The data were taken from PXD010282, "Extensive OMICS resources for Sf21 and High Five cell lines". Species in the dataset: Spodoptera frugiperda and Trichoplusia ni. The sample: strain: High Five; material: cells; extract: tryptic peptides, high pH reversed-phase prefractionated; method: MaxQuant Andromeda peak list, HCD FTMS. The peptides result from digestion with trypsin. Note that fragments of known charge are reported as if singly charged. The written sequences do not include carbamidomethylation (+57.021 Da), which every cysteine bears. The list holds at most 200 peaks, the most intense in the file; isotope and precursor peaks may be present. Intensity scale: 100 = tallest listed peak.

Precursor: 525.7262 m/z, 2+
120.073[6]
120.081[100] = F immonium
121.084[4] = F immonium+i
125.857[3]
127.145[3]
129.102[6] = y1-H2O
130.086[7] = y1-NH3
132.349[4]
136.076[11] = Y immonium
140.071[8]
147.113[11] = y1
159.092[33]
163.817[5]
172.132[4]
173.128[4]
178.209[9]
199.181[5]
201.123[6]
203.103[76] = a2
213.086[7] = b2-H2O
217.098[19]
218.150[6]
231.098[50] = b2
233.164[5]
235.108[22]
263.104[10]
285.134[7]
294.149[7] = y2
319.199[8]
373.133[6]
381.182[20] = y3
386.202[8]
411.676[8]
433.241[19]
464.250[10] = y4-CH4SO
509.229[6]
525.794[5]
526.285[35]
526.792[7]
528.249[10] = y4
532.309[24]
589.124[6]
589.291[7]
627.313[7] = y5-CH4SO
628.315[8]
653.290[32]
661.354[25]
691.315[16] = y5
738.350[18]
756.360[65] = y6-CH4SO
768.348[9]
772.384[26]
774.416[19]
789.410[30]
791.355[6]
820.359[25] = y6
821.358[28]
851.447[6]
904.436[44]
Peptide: TEEYFSM(+15.99)K [99%]
Calculated monoisotopic mass: 1049.4376 Da
Precursor mass error: +0.3 ppm
Intensity explained: 44%
Cleavages seen: 6 of 7
Neutral mass: 1049.438 Da
Residues the ladder does not order: T1-E2